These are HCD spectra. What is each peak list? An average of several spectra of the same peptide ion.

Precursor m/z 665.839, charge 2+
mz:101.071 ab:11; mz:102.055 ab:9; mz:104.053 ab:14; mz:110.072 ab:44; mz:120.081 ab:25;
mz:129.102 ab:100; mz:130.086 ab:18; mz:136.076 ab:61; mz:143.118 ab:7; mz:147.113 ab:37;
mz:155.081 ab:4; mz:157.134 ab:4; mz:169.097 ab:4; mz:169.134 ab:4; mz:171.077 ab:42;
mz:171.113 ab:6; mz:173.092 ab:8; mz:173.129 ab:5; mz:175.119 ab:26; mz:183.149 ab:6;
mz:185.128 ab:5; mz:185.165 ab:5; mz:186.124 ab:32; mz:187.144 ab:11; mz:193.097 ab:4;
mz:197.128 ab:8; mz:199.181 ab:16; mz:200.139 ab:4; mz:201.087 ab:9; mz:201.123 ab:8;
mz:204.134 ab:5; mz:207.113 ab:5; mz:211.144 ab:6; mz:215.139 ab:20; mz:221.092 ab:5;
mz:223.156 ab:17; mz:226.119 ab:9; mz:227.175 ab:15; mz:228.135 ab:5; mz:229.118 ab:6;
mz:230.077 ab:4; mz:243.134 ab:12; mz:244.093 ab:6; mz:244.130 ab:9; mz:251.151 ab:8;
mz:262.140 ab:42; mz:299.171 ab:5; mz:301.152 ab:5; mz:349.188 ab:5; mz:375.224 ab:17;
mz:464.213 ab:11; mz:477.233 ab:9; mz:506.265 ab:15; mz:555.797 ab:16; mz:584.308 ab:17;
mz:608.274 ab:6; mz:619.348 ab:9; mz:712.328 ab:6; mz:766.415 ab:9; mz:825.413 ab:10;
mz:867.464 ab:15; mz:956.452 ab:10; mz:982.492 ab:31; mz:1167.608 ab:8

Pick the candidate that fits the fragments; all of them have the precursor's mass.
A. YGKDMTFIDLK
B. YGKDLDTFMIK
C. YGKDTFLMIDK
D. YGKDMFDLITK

Candidate C.

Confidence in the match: very high, 99%
Assignments: y1-H2O 129.10, Imm-Y 136.08, y2 262.14, y1 147.11, internal GK 186.12, y8 982.49, Imm-F 120.08, y1-NH3 130.09, y3 375.22, y10(2+) 584.31, y9(2+) 555.80, y4 506.27, y7 867.46, Imm-M 104.05, b4 464.21, b7 825.41, b8 956.45, internal DTFL 477.23, y2-H2O 244.13, y6 766.42, y5 619.35, internal ID-CO 201.12, y10 1167.61, internal ID 229.12, b6 712.33, b2 221.09, b3 349.19, internal GKD 301.15, a2 193.10